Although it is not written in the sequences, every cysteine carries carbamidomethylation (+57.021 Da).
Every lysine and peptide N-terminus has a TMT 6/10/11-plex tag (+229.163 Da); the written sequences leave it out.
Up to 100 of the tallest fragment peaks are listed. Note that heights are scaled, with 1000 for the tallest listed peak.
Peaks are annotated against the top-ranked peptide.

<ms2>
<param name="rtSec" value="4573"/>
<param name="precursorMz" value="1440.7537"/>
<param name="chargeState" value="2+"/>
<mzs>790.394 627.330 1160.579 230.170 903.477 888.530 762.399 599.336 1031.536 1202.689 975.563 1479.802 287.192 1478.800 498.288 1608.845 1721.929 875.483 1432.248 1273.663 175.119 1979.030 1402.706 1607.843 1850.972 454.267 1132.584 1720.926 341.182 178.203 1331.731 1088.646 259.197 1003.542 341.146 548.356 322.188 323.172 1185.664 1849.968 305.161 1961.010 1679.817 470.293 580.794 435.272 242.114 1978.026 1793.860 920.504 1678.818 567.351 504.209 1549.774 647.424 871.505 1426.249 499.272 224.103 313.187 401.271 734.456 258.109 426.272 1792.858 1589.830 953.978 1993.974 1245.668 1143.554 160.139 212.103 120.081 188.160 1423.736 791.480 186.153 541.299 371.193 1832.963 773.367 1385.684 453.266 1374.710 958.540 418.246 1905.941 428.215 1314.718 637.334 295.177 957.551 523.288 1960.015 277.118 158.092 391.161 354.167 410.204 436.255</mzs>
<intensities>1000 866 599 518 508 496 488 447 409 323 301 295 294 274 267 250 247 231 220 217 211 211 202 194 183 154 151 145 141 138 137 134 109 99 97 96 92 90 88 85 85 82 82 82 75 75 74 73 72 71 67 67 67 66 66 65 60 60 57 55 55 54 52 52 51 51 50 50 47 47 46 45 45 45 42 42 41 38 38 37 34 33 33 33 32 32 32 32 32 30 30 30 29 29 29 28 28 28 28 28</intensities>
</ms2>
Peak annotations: 175.119 y1+; 322.188 y2+; 435.272 y3+; 548.356 y4+; 647.424 y5+; 734.456 y6+; 791.480 y7+; 888.530 y8+; 975.563 y9+; 1088.646 y10+; 1202.689 y11+; 1331.731 y12+; 1478.800 y13+; 1607.843 y14+; 1720.926 y15+; 1849.968 y16+; 1978.026 y17+; 287.192 b1+; 498.288 b3+; 627.330 b4+; 790.394 b5+; 903.477 b6+; 1031.536 b7+; 1160.579 b8+; 1273.663 b9+; 1402.706 b10+; 1549.774 b11+; 1678.818 b12+; 1792.858 b13+; 1905.941 b14+; 158.092 y1-NH3+; 305.161 y2-NH3+; 418.246 y3-NH3+; 871.505 y8-NH3+; 957.551 y9-H2O+; 958.540 y9-NH3+; 1185.664 y11-NH3+; 1589.830 y14-H2O+; 1960.015 y17-H2O+; 1961.010 y17-NH3+; 773.367 b5-NH3+; 1143.554 b8-NH3+; 1385.684 b10-NH3+; 259.197 a1+; 470.293 a3+; 599.336 a4+; 762.399 a5+; 875.483 a6+; 1003.542 a7+; 1132.584 a8+; 1245.668 a9+; 1374.710 a10+; 1432.248 prec-NH3++; 212.103 internal PN; 224.103 internal SPG-H2O; 242.114 internal SPG; 258.109 internal QE; 277.118 internal EF; 341.146 internal PNE; 341.182 internal PGSV; 371.193 internal IQE; 391.161 internal FEN; 454.267 internal PGSVI; 504.209 internal PNEY; 567.351 internal PGSVII; 120.081 imm(F); 230.170 whole tag; 1479.802 y13+ M+1; 1608.845 y14+ M+1; 1679.817 b12+ M+1; 1721.929 y15+ M+1; 1793.860 b13+ M+1; 1850.972 y16+ M+1
Suggested sequence: GPNEYIQEIEFENLSPGSVIIFR [high]
Modified residues: only the fixed ones; Precursor error: +0.7 ppm; Backbone bonds with an ion: 21 of 22; Protein match: Glycogen debranching enzyme (Agl, F8VPN4); Protein positions: 827-849; Taxon: Mus musculus; Precursor neutral mass: 2879.493 Da; Order taken from the database: P2-N3

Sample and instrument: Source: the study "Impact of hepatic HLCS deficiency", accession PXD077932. Source organism: Mus musculus. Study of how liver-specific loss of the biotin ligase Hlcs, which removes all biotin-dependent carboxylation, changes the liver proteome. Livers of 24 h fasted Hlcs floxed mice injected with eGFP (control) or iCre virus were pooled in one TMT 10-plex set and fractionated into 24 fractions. The sample: run type: fraction series; material: liver; genotype: Hlcs floxed; time: 24 h fasted; tmt mix: eGFP-injected control and iCre-injected Hlcs liver knockout; fraction: 3. Proteolysis: trypsin. Fragment spectra were generated by HCD and measured on Orbitrap Fusion Lumos.